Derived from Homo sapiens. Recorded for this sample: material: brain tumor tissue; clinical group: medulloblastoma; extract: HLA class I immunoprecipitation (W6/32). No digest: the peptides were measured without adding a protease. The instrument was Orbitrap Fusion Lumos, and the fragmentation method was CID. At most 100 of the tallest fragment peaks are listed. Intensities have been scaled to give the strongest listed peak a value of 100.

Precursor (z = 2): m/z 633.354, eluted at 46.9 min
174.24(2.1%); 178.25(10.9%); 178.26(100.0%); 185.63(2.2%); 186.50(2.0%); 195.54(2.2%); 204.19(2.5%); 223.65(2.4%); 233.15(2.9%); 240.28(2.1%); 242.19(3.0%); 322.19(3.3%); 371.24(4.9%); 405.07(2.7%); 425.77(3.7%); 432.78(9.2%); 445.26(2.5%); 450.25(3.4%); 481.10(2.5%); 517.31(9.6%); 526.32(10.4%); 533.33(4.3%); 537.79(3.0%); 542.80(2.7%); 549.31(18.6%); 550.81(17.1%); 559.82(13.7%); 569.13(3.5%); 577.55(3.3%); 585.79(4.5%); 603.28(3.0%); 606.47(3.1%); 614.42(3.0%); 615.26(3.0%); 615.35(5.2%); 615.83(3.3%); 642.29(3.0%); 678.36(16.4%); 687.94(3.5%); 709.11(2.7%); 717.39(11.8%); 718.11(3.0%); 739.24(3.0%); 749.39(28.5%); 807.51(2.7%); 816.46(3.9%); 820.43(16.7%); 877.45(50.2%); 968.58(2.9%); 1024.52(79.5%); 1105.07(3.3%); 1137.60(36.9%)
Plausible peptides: {"KLFGAAEVQRF": "firm"}
PTMs: none; Bond coverage: 10 of 10; Residues the ladder does not order: none
Fragment matches: 322.19 y2, 450.25 y3, 549.31 y4, 678.36 y5, 749.39 y6, 820.43 y7, 877.45 y8, 1024.52 y9, 1137.60 y10, 242.19 b2, 517.31 b5, 717.39 b7, 816.46 b8, 550.81 b10^2+, 371.24 b3-18